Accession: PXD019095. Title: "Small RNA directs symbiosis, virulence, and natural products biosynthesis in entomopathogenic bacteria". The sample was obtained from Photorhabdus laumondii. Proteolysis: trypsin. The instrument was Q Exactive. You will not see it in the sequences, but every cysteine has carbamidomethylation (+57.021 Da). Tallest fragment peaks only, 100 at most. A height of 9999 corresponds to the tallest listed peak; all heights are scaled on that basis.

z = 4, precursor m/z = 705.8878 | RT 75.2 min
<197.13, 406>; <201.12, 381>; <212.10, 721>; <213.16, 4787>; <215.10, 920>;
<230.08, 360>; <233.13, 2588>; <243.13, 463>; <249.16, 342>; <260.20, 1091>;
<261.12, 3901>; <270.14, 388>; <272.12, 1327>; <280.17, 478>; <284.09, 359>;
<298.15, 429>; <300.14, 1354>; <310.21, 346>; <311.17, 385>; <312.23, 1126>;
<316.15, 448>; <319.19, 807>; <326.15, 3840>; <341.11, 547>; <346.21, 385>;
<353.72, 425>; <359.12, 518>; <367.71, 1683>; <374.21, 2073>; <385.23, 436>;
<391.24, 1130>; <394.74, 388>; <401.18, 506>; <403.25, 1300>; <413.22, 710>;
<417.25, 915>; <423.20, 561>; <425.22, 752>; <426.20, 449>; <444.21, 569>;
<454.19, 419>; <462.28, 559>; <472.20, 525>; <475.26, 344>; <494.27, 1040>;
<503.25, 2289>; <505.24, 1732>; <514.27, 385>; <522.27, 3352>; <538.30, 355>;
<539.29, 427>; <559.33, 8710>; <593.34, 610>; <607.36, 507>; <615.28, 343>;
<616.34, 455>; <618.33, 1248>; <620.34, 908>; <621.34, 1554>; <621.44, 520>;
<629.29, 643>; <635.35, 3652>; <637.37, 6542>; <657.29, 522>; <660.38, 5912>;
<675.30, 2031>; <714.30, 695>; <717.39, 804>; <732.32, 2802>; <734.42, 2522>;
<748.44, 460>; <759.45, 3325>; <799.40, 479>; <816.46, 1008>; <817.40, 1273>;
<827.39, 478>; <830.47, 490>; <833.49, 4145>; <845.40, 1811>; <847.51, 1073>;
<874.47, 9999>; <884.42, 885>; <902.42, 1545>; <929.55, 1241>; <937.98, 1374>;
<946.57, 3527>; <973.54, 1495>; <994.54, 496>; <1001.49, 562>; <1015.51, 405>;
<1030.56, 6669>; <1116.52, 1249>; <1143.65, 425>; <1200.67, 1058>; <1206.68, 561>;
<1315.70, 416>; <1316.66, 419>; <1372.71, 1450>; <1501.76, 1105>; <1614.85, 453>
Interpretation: LVVPNNPVIPYIEGDGIGVDVTPAMLK (secure)
Modifications: none
Molecular formula: C129H210N30O38S
Calculated monoisotopic mass: 2819.5143 Da
Precursor neutral mass: 2819.522 Da
Order taken from the database: L1-V2, P4-N6, P10-Y11, L26-K27
Peak identities:
ion	m/z
int(VP)	197.13
int(VT)	201.12
int(PN)	212.10
b2	213.16
int(VD)	215.10
int(GDG)	230.08
int(PY-CO)	233.13
int(IE)	243.13
y2	260.20
int(PY)	261.12
int(TPA)	270.14
int(GVD)	272.12
y5++	280.17
int(PAM)	300.14
int(PVI)	310.21
int(VPN)	311.17
b3	312.23
int(DVT)	316.15
int(PNN)	326.15
int(EGDG)	359.12
y3-NH3	374.21
y3	391.24
int(TPAM)	401.18
int(PAML)	413.22
int(PNNP)	423.20
int(VPNN)	425.22
y4	462.28
int(PYIE)	503.25
int(PNNPV)	522.27
y5	559.33
b6-NH3	620.34
int(PNNPVI)	635.35
b6	637.37
y6	660.38
int(PYIEGD)	675.30
b7-NH3	717.39
b7	734.42
y7	759.45
b8-NH3	816.46
b8	833.49
y8	874.47
b9-NH3	929.55
y18++	937.98
b9	946.57
y9	973.54
y10	1030.56
y11	1143.65
y12	1200.67
b11	1206.68
y13	1315.70
y14	1372.71
y15	1501.76
y16	1614.85